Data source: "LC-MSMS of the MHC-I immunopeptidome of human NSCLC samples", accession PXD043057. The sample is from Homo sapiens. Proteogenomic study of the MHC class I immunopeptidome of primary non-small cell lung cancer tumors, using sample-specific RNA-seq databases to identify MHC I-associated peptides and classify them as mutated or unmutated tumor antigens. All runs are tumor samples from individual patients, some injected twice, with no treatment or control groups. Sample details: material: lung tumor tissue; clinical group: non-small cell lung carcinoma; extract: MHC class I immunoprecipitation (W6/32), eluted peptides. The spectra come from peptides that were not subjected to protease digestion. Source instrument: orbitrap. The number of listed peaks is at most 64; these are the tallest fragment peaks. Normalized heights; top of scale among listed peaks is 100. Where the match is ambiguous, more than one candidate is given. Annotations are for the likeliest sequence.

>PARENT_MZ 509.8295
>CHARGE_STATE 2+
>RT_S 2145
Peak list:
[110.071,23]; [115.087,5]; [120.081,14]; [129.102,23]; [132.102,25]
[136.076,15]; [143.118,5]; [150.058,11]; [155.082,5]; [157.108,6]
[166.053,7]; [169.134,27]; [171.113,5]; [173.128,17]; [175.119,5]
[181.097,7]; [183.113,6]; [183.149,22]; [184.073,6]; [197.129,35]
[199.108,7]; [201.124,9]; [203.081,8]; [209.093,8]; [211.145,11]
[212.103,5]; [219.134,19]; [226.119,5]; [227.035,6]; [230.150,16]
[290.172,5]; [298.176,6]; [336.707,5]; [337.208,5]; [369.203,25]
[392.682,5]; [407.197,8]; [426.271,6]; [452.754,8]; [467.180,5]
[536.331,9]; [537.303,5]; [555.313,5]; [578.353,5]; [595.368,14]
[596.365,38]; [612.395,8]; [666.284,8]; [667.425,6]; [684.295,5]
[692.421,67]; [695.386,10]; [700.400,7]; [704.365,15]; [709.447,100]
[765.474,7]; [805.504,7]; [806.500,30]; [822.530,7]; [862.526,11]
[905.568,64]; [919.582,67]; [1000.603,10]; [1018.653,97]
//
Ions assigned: 132.102 y1; 169.134 a2; 197.129 b2; 578.353 int(PPARR); 595.368 y5-NH3; 612.395 y5; 692.421 y6-NH3; 709.447 y6; 805.504 y7-NH3; 822.530 y7; 919.582 y8; 1018.653 precursor
Proposed peptide: VPLPPARRL
Assignment confidence: 99%
Modified residues: none; Bonds covered: 5 of 8; Protein match: E3 ubiquitin-protein ligase CBL-B (CBLB, Q13191); Protein positions: 867-875; Protein's organism: Homo sapiens